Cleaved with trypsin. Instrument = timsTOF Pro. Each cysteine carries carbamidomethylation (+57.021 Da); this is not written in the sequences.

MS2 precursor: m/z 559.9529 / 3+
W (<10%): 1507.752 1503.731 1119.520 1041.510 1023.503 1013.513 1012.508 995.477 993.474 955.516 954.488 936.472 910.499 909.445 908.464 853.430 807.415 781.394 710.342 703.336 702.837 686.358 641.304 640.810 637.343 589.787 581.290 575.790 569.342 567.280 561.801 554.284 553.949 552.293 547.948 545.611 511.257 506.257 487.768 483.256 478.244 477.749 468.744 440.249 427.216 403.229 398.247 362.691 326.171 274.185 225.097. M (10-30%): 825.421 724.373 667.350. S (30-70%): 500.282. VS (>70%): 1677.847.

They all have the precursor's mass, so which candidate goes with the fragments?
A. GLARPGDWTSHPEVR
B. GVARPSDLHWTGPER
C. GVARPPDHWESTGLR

GLARPGDWTSHPEVR, labeled A.

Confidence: high
Explained peaks:
| m/z | ion |
|---|---|
| 1677.847 | precursor |
| 500.282 | y4 |
| 667.350 | b7 |
| 724.373 | y6 |
| 825.421 | y7 |
| 1013.513 | a10 |
| 1041.510 | b10 |
| 637.343 | y5 |
| 274.185 | y2 |
| 483.256 | y4-NH3 |
| 554.284 | precursor-NH3+++ |
| 853.430 | b8 |
| 553.949 | precursor-H2O+++ |
| 807.415 | y7-H2O |
| 1507.752 | y13 |
| 1023.503 | b10-H2O |
| 589.787 | b11++ |
| 398.247 | b4 |
| 225.097 | int SH |
| 993.474 | y8-H2O |
| 506.257 | y8++ |
| 936.472 | b9-H2O |
| 427.216 | b8++ |
| 640.810 | y11++ |
| 468.744 | b9-H2O++ |
| 954.488 | b9 |
| 1503.731 | b14 |
| 702.837 | b13++ |
| 710.342 | y12-NH3++ |
| 362.691 | y6++ |
| 403.229 | y3 |
| 477.749 | b9++ |
| 326.171 | int PEV |